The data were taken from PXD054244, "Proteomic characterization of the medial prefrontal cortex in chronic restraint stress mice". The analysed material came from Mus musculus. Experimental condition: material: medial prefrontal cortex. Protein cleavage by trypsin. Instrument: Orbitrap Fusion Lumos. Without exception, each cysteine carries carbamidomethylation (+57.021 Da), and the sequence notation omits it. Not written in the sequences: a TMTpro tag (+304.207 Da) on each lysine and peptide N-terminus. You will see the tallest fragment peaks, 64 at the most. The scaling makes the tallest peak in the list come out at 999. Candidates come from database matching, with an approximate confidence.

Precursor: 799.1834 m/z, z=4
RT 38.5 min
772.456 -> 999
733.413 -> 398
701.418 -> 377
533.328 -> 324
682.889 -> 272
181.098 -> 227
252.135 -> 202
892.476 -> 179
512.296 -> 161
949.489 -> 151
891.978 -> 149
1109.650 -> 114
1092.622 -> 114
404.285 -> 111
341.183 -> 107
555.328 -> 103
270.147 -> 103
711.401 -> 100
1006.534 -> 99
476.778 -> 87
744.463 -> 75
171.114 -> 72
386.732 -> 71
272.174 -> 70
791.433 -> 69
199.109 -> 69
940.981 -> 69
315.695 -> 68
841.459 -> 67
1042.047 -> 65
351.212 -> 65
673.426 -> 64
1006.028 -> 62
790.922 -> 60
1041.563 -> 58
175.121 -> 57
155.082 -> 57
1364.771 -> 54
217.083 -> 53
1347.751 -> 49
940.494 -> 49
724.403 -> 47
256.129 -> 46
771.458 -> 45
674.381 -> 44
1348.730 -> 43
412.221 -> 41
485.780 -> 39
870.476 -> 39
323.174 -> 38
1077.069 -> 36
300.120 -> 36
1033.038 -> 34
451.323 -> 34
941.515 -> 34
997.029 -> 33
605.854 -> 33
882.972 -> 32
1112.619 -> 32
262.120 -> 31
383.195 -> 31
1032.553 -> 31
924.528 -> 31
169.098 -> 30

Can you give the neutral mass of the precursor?
The expression (m/z − 1.00728) × 4 evaluates to 3192.704 Da.

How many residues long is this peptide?
It has 29 residues.

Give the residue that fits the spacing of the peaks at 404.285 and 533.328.
The interval measures 129.043 and matches glutamate (E), residue mass 129.043.

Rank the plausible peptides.
1. VEPAAPTAAALDTTDTPGTPAATELVRPR (0.99)

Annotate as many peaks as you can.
{"155.082": "internal-PG", "169.098": "internal-PA", "171.114": "internal-PT-CO", "175.121": "y1+", "181.098": "internal-PT-H2O", "199.109": "internal-PT", "217.083": "internal-DT", "252.135": "internal-APT-H2O", "256.129": "internal-TPG", "270.147": "internal-APT", "272.174": "y2+", "341.183": "internal-AAPT", "404.285": "b1+", "412.221": "internal-PTAAA", "533.328": "b2+", "555.328": "y10++", "605.854": "y11++", "673.426": "a4+", "674.381": "y13-NH3++", "682.889": "y13++", "701.418": "b4+", "724.403": "y14-H2O++", "733.413": "y14++", "744.463": "a5+", "772.456": "b5+", "790.922": "y15++", "841.459": "y16++", "882.972": "y17-H2O++", "891.978": "y17++", "892.476": "y17++ iso1", "924.528": "y8-NH3+", "940.981": "y18-NH3++", "949.489": "y18++", "997.029": "y19-H2O++", "1006.028": "y19++", "1006.534": "y19++ iso1", "1032.553": "y20-H2O++", "1033.038": "y20-NH3++", "1077.069": "y21++", "1092.622": "y10-NH3+", "1109.650": "y10+", "1347.751": "y13-NH3+", "1364.771": "y13+"}